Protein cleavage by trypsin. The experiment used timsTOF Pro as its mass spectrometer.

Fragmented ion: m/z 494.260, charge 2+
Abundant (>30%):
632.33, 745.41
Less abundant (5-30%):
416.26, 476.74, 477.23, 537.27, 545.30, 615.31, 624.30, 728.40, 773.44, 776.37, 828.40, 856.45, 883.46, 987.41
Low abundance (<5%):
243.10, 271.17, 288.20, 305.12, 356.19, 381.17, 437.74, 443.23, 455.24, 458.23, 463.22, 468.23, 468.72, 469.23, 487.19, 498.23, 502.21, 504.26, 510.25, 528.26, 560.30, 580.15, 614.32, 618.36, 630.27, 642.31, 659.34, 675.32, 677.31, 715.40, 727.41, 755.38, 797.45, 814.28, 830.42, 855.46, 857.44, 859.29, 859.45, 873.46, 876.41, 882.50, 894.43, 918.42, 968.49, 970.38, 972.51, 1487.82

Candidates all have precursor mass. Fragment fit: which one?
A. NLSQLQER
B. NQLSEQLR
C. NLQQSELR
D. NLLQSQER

(B)

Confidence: 99%
Identified fragments:
288.20 → y2
416.26 → y3
545.30 → y4
632.33 → y5
745.41 → y6
873.46 → y7
243.10 → b2
356.19 → b3
443.23 → b4
271.17 → y2-NH3
528.26 → y4-NH3
614.32 → y5-H2O
615.31 → y5-NH3
727.41 → y6-H2O
728.40 → y6-NH3
855.46 → y7-H2O
856.45 → y7-NH3